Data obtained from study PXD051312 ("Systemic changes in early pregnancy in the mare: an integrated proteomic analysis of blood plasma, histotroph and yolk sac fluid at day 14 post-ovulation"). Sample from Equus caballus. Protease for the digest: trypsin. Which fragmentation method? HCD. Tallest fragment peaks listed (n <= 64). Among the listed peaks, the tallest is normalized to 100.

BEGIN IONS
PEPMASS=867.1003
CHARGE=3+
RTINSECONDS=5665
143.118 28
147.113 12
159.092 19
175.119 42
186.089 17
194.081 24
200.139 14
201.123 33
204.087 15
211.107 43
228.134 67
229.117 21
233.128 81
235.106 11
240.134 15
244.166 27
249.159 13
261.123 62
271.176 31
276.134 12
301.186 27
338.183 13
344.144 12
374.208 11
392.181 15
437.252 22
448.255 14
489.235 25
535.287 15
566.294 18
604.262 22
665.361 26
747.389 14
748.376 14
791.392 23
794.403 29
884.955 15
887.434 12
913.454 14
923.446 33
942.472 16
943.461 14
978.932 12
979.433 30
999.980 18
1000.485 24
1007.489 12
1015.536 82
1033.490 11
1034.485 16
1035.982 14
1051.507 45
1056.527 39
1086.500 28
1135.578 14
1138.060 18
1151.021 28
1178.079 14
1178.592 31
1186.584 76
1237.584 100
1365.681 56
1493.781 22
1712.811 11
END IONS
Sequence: VQPYLDDFQKKWQEEVEVYR
Est. probability: 0.99
Chemical formula: C120H175N29O36
Theoretical neutral mass: 2598.2755 Da
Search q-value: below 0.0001
Organism: Equus caballus
Precursor neutral mass: 2598.279 Da
Residues the ladder does not order: V1-Q2, F8-Q9
Labelled peaks: 159.092 (W immonium); 175.119 (y(1)); 200.139 (a(2)); 211.107 (b(2)-NH3); 228.134 (b(2)); 233.128 (PY-CO internal); 261.123 (PY internal); 276.134 (FQ internal); 338.183 (y(2)); 344.144 (LDD internal); 374.208 (PYL internal); 437.252 (y(3)); 489.235 (PYLD internal); 566.294 (y(4)); 604.262 (PYLDD internal); 665.361 (y(5)); 747.389 (y(11)++); 791.392 (y(18)+++); 794.403 (y(6)); 884.955 (y(13)++); 923.446 (y(7)); 942.472 (y(14)++); 999.980 (y(15)++); 1000.485 (y(15)++ isotope); 1033.490 (y(8)-H2O); 1034.485 (y(8)-NH3); 1051.507 (y(8)); 1056.527 (y(16)++); 1138.060 (y(17)++); 1178.079 (y(18)-NH3++); 1186.584 (y(18)++); 1237.584 (y(9)); 1365.681 (y(10)); 1493.781 (y(11))
Probable second peptide in the scan: DLYANTVLSGGTTMYPGIADRMQK/3 at m/z 868.09, with 147.113 (y(1)); 229.117 (b(2)); 392.181 (b(3)); 748.376 (y(6)); 1015.536 (y(9)); 1178.592 (y(10)); 1712.811 (y(16))